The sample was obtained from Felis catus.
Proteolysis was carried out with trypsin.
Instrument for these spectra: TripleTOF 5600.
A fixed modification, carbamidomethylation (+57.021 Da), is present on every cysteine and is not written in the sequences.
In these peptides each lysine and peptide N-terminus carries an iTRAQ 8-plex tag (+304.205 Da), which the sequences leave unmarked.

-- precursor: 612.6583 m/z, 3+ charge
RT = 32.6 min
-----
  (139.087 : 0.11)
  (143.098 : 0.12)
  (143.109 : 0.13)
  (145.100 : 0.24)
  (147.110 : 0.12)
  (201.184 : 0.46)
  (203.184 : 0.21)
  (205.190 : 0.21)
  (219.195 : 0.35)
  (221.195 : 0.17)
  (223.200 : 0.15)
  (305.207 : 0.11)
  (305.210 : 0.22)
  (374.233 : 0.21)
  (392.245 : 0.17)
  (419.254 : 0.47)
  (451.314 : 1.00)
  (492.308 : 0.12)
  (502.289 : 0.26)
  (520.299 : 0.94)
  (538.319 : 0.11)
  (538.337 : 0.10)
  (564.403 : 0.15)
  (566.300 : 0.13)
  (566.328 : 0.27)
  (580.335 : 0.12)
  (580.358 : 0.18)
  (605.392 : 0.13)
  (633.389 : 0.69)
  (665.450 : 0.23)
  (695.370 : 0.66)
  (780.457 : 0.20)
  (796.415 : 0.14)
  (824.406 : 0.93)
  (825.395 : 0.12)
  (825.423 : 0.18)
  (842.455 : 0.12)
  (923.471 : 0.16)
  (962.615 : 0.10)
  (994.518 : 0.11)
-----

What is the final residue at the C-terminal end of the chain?
That is lysine (K).

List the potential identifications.
NFEEVAFDEK (99%)

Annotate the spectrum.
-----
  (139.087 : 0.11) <?>
  (143.098 : 0.12) <?>
  (143.109 : 0.13) <?>
  (145.100 : 0.24) <?>
  (147.110 : 0.12) <?>
  (201.184 : 0.46) <?>
  (203.184 : 0.21) <?>
  (205.190 : 0.21) <?>
  (219.195 : 0.35) <?>
  (221.195 : 0.17) <?>
  (223.200 : 0.15) <?>
  (305.207 : 0.11) <?>
  (305.210 : 0.22) <cleaved tag>
  (374.233 : 0.21) <?>
  (392.245 : 0.17) <?>
  (419.254 : 0.47) <b1>
  (451.314 : 1.00) <y1>
  (492.308 : 0.12) <?>
  (502.289 : 0.26) <?>
  (520.299 : 0.94) <?>
  (538.319 : 0.11) <?>
  (538.337 : 0.10) <a2>
  (564.403 : 0.15) <?>
  (566.300 : 0.13) <?>
  (566.328 : 0.27) <b2>
  (580.335 : 0.12) <?>
  (580.358 : 0.18) <y2>
  (605.392 : 0.13) <?>
  (633.389 : 0.69) <?>
  (665.450 : 0.23) <?>
  (695.370 : 0.66) <b3>
  (780.457 : 0.20) <?>
  (796.415 : 0.14) <a4>
  (824.406 : 0.93) <b4>
  (825.395 : 0.12) <?>
  (825.423 : 0.18) <y4-NH3>
  (842.455 : 0.12) <y4>
  (923.471 : 0.16) <b5>
  (962.615 : 0.10) <?>
  (994.518 : 0.11) <b6>
-----

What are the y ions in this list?
y1, y2 and y4.

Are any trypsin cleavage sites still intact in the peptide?
None.